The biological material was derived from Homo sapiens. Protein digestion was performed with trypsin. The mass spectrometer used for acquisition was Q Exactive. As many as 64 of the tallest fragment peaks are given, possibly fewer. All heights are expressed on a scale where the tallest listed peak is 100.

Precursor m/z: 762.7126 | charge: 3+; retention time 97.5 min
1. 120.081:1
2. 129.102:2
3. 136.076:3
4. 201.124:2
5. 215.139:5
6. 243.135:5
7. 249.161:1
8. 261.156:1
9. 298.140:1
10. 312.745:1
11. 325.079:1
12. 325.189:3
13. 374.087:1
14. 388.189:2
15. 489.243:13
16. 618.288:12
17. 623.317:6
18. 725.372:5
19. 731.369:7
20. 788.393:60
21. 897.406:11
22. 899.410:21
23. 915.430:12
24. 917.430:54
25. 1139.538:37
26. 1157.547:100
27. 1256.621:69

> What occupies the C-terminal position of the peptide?
Lysine, symbol K.

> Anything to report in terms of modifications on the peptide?
Yes, the peptide is modified: deamidation on N7.

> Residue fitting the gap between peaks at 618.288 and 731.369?
For a gap of 113.081, the match is leucine or isoleucine (L/I), with residue mass 113.084.

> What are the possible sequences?
ELYLSHN[Deamidated]GIEVIEGLENNNK
Assignment confidence: fairly high
Lower-ranked matches: none

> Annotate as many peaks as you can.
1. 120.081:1 n/a
2. 129.102:2 y1-H2O+
3. 136.076:3 Imm-Y
4. 201.124:2 int. LS
5. 215.139:5 a2+
6. 243.135:5 b2+
7. 249.161:1 n/a
8. 261.156:1 y2+
9. 298.140:1 n/a
10. 312.745:1 n/a
11. 325.079:1 n/a
12. 325.189:3 n/a
13. 374.087:1 n/a
14. 388.189:2 b3-H2O+
15. 489.243:13 y4+
16. 618.288:12 y5+
17. 623.317:6 n/a
18. 725.372:5 b6-H2O+
19. 731.369:7 y6+
20. 788.393:60 y7+
21. 897.406:11 b8-H2O+
22. 899.410:21 y8-H2O+
23. 915.430:12 b8+
24. 917.430:54 y8+
25. 1139.538:37 b10-H2O+
26. 1157.547:100 b10+
27. 1256.621:69 b11+